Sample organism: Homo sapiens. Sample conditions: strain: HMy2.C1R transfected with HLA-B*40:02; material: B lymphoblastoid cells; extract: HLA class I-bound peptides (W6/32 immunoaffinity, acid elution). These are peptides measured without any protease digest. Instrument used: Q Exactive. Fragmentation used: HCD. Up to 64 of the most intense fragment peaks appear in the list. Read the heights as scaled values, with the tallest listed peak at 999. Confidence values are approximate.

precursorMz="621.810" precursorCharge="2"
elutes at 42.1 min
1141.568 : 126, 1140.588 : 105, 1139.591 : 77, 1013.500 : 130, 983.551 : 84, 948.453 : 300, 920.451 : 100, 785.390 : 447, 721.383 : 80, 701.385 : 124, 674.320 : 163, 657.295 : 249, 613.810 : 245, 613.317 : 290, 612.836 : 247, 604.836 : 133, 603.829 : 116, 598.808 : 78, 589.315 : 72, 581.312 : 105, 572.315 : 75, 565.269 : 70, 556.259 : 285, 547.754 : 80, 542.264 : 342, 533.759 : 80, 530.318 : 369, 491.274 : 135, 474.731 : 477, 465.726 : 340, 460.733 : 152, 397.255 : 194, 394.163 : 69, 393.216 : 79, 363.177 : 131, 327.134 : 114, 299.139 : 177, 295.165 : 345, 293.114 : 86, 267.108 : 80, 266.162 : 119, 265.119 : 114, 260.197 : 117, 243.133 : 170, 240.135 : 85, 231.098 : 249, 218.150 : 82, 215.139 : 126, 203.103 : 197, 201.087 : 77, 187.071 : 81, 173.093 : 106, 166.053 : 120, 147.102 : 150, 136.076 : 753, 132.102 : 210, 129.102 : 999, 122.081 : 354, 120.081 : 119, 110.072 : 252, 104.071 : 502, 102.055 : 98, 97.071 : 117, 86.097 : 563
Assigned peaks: immonium Y at 136.076 | immonium L/I at 86.097 | b7++ at 474.731 | b6 at 785.390 | y2 at 295.165 | b7-H2O++ at 465.726 | b7 at 948.453 | b8++ at 556.259 | b5 at 657.295 | y1 at 132.102 | immonium E at 102.055 | b8-NH3++ at 547.754
Proposed sequence: REQNEKYYL, probability 99%
Calculated monoisotopic mass: 1241.6041 Da
Cleavages seen: 4 of 8
Taxon: Homo sapiens
Stretches of unproven order: R1-E5